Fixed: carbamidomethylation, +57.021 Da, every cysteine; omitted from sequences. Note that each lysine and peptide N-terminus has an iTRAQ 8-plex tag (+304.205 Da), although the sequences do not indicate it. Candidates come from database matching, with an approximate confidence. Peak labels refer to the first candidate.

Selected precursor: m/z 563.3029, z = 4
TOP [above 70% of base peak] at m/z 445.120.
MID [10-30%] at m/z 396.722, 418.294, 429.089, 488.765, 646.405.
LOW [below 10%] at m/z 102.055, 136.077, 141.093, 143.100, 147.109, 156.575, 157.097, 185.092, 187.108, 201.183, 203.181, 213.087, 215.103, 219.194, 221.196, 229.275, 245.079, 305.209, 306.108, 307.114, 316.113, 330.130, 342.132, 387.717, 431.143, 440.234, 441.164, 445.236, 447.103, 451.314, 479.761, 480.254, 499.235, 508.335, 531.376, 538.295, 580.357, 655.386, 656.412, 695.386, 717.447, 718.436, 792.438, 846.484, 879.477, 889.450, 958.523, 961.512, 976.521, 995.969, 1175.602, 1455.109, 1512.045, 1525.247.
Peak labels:
451.314	y1 +K
580.357	y2 +E
695.386	y3 +D
792.438	y4 +P
396.722	y4++
879.477	y5 +S
440.234	y5++
976.521	y6 +P
488.765	y6++
538.295	y7++ +V
418.294	b1 +L
531.376	b2 +L
646.405	b3 +D
717.447	b4 +A
846.484	b5 +E
961.512	b6 +D
1175.602	b8 +VD
387.717	y4-H2O++
958.523	y6-H2O
479.761	y6-H2O++
480.254	y6-NH3++
316.113	int(DAE)
330.130	int(DVD)
342.132	int(PDE)
431.143	int(DAED)
102.055	immonium E
305.209	intact tag
Peptide candidates:
1) LLDAEDVDVPSPDEK 99%
Formula: C84[13C]14H160N22[15N]2O35; Explained intensity: 44%; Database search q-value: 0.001; Source protein: Microtubule-actin cross-linking factor 1 (Macf1, D3ZHV2); Position in protein: 270-284; Order not shown by the fragments: V7-D8

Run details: organism=Rattus rattus. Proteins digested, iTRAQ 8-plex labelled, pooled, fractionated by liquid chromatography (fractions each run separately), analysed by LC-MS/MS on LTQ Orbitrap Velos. Sample details: material: INS-1E insulinoma cells; strain: INS-1E. Protease for the digest: trypsin. The mass spectrometer used was LTQ Orbitrap Velos, with HCD as the fragmentation method.